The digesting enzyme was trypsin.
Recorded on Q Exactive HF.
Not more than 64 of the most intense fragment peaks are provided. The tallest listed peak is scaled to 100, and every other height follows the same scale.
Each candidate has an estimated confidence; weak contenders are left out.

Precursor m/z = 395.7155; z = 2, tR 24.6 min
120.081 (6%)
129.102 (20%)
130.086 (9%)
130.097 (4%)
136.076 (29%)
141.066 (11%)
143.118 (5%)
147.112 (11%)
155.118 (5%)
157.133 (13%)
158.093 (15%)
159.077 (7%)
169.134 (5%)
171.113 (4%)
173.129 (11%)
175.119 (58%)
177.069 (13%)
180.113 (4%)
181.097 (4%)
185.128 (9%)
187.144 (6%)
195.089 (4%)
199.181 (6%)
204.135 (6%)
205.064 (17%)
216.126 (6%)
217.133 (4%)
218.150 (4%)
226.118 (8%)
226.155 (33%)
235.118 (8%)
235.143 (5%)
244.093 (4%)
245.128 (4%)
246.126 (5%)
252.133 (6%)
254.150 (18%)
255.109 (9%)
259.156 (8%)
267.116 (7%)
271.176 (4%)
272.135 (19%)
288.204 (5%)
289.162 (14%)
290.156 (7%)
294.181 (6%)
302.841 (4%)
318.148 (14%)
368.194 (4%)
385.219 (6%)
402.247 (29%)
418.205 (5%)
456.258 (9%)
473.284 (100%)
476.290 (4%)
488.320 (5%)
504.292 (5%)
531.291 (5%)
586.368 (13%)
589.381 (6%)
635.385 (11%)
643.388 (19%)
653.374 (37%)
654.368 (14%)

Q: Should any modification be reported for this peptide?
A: Yes. Mods: oxidation on M1.

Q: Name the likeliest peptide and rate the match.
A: M[Oxidation]GIALNR
Confidence: secure, 99%
Other contenders: none

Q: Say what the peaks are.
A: y1 +R = 175.119, y2 +N = 289.162, y3 +L = 402.247, y4 +A = 473.284, y5 +I = 586.368, y6 +G = 643.388, b2 +M[Oxidation]G = 205.064, b3 +I = 318.148, y1-NH3 = 158.093, y2-NH3 = 272.135, y3-NH3 = 385.219, y4-NH3 = 456.258, b2-CH4SO = 141.066, b3-CH4SO = 254.150, a2 = 177.069, a3 = 290.156, int GI-CO = 143.118, int IA-CO = 157.133, int GI = 171.113, int IA = 185.128

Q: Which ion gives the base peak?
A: The peak at m/z 473.284 is assigned to y4, which represents the last 4 residues (ALNR), charge 1+.